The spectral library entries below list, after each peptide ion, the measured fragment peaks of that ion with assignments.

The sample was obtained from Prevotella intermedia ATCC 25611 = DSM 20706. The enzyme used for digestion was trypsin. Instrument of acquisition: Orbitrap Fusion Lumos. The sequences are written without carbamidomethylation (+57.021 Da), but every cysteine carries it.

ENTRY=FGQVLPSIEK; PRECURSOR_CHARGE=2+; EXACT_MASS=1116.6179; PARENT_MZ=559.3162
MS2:
84.044/43 [imm E-18]
84.080/35 [imm K-17]
86.096/183 [imm L/I]
101.070/231 [imm Q]
110.071/69
120.080/678 [imm F]
129.102/159 [y1-18]
130.086/51 [y1-17]
136.075/84
143.117/51
147.112/119 [y1]
157.133/33
175.118/60
177.102/77 [a2]
183.112/75 [internal SI-18]
186.087/117 [internal GQ]
191.118/37
199.180/39
200.139/104 [internal QV-28]
201.123/166 [internal SI]
205.097/183 [b2]
215.138/35
222.124/78
228.134/97 [internal QV]
229.118/83
240.134/42
244.165/49
258.144/58 [y2-18]
276.155/77 [y2]
285.155/84 [internal GQV]
287.165/33 [y5^2]
298.176/41 [internal LPS]
305.161/53 [a3]
333.155/440 [b3]
373.172/43
389.239/48 [y3]
402.281/61
404.228/88 [a4]
427.218/97 [internal PSIE]
432.224/113 [b4]
448.265/188 [y8-18^2]
476.270/68 [y4]
500.285/84
517.310/95
540.301/57
545.327/59
555.313/51 [y5-18]
573.323/1000 [y5]
630.394/53
668.394/33 [y6-18]
673.387/66
686.407/560 [y6]
725.394/102
784.391/45
785.476/422 [y7]
786.927/87
788.414/80
888.486/33
893.473/50
896.508/74 [y8-17]
897.488/39
913.532/51 [y8]
953.528/73
970.555/265 [y9]
ID confidence: almost certain

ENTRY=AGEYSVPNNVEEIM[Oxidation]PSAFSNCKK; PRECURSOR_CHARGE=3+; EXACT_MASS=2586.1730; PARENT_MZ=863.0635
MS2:
129.065/122 [b2]
136.075/209 [imm Y]
187.071/125 [internal GE]
212.102/130 [internal PN]
223.107/113
240.134/83
247.107/67
258.108/421 [b3]
293.113/83 [internal EY]
297.155/149
312.155/71
326.145/334 [internal PNN]
327.129/116
332.160/54
350.134/67 [internal GEY]
393.176/77 [a4]
397.219/118
398.203/56 [internal SVPN]
419.155/52
421.172/67 [b4]
425.214/290 [internal VPNN]
426.198/264
475.218/66
490.193/84 [b5-18]
508.203/77 [b5]
519.755/72 [y9^2]
537.232/55
544.240/61
549.282/68 [y4]
554.256/145 [internal PNNVE]
561.268/80
579.276/52 [a6]
589.261/95 [b6-18]
607.272/54 [b6]
636.312/136 [y5]
666.274/82
683.299/230 [internal PNNVEE]
779.359/74
783.380/165 [y6]
796.382/138
854.417/133 [y7]
885.412/62 [y15^2]
892.397/101
910.408/62
941.446/100 [y8]
943.419/125
950.449/81
958.959/371 [y17-64^2]
981.955/73 [y17-18^2]
982.451/129 [y17-17^2]
990.959/596 [y17^2]
991.460/870 [y17^2+i]
1008.492/53
1021.481/80 [y9-17]
1038.502/1000 [y9]
1084.013/52 [y19^2]
1121.538/213 [y10-64]
1185.537/275 [y10]
1234.619/89 [y11-64]
1298.618/121 [y11]
1363.664/84 [y12-64]
1427.660/123 [y12]
1492.705/146 [y13-64]
1556.704/181 [y13]
ID confidence: almost certain

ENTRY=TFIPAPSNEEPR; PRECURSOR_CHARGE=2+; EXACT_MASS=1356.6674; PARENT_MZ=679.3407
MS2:
120.081/26 [imm F]
129.102/69
136.076/22
141.102/73 [internal PA-28]
147.113/29
169.097/105 [internal PA]
171.113/14
175.119/16 [y1]
178.244/18
185.092/15 [internal PS]
187.071/10
193.097/16
211.144/10 [internal IP]
221.128/356 [a2]
230.114/14
244.093/11 [internal NE]
249.123/545 [b2]
272.172/109 [y2]
282.181/14 [internal IPA]
288.204/17
362.207/41 [b3]
375.119/13
389.932/10
401.214/17 [y3]
414.696/312 [y7^2]
431.237/13
449.219/13
450.216/32 [y8^2]
490.230/13 [y9-17^2]
498.741/160 [y9^2]
534.304/16
548.289/13
555.282/30 [y10^2]
557.220/25 [internal PSNEE]
611.313/12
629.373/33
731.332/36 [y6]
742.455/18
756.429/25
811.357/19 [y7-17]
816.406/29
828.384/356 [y7]
899.419/72 [y8]
937.421/19
941.518/14
945.463/18
979.449/20 [y9-17]
996.474/1000 [y9]
997.593/21
1002.500/16
1050.495/17
1109.554/48 [y10]
1110.544/18
1163.798/13
ID confidence: almost certain